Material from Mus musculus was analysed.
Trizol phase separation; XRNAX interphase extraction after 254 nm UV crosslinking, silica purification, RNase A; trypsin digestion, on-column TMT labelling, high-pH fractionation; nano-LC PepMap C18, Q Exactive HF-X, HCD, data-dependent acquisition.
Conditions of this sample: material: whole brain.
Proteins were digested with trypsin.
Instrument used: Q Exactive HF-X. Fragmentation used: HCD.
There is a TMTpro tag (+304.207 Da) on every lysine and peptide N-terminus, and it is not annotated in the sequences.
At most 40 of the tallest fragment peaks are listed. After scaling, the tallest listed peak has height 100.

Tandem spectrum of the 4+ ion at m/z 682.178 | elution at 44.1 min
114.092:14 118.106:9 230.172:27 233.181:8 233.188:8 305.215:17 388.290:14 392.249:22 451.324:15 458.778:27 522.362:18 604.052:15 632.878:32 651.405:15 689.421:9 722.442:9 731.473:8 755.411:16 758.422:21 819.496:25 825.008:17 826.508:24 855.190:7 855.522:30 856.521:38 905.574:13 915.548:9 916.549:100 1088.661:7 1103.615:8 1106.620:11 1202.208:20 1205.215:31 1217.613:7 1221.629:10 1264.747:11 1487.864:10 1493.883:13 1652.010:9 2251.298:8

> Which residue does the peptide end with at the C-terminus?
Lysine, K.

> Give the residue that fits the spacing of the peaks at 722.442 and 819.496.
Peak-to-peak difference 97.054; matches proline (P), residue mass 97.053.

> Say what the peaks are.
451.32: y1+; 522.36: y2+; 651.41: y3+; 722.44: y4+; 819.50: y5+; 916.55: y6+; 458.78: y6++; 731.47: y8++; 392.25: b1+; 1264.75: b6+; 632.88: b6++; 689.42: b7++; 905.57: b8++; 604.05: b8+++; 305.22: intact tag

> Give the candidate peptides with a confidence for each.
1) SPVKEDIKPPAEAK [99%]

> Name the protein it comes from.
Neurofilament heavy polypeptide (Nefh, P19246), residues 795 to 808.

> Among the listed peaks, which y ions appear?
y1, y2, y3, y4, y5, y6 and y8.

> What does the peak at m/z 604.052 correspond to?
m/z 604.052 is identified as b8+++, representing the first 8 residues (SPVKEDIK), charge 3+.